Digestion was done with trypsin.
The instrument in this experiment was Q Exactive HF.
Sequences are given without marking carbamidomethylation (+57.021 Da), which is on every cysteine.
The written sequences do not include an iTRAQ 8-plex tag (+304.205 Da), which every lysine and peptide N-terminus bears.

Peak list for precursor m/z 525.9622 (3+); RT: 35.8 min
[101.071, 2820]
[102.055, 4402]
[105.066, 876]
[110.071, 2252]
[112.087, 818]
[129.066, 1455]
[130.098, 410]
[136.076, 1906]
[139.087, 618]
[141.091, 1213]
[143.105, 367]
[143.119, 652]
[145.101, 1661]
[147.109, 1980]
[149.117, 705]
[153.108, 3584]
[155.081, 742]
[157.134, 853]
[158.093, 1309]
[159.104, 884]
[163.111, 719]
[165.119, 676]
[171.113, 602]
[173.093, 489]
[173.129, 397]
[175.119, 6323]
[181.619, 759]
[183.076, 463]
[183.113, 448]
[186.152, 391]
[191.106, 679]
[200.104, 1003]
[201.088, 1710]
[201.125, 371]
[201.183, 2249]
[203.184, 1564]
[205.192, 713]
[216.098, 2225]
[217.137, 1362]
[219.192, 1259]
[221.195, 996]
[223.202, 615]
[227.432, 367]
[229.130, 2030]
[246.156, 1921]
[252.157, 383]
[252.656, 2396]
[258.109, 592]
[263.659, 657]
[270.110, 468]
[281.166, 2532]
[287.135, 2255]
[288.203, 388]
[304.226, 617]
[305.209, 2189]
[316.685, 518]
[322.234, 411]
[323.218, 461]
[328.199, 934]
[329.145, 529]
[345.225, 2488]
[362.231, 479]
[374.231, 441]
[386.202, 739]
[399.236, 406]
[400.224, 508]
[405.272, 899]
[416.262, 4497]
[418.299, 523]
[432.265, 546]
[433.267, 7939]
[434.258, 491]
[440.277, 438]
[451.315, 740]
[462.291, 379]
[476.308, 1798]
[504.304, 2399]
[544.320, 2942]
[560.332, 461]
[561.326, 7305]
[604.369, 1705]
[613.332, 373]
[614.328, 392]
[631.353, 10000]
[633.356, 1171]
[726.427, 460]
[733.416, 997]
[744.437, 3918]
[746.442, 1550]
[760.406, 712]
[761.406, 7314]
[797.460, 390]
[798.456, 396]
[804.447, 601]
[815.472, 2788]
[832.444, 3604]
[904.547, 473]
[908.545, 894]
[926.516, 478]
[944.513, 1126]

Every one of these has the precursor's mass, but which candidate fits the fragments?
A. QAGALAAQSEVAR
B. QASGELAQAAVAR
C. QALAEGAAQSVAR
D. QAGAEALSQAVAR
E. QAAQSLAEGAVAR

Choose D, QAGAEALSQAVAR. Match counts for b and y ions: 8 for A, 6 for B, 6 for C, 14 for D and 6 for E.

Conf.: 0.99
Ions assigned: 101.071 imm. Q; 102.055 imm. E; 112.087 imm. R-NH3; 129.066 internal AG; 143.119 internal AV-CO; 158.093 y1-NH3; 171.113 internal AV; 173.093 internal AE-CO; 173.129 internal LS-CO; 175.119 y1; 183.076 internal AE-H2O; 183.113 internal LS-H2O; 200.104 internal QA; 201.088 internal AE; 201.125 internal LS; 216.098 internal SQ; 229.130 y2-NH3; 246.156 y2; 258.109 internal GAE; 287.135 internal SQA; 328.199 y3-NH3; 329.145 internal AGAE; 345.225 y3; 386.202 internal SQAV; 399.236 y4-NH3; 405.272 a1; 416.262 y4; 433.267 b1; 476.308 a2; 504.304 b2; 544.320 y5; 561.326 b3; 613.332 y6-H2O; 614.328 y6-NH3; 631.353 y6; 726.427 y7-H2O; 733.416 a5; 744.437 y7; 761.406 b5; 797.460 y8-H2O; 798.456 y8-NH3; 804.447 a6; 815.472 y8; 832.444 b6; 926.516 y9-H2O; 944.513 y9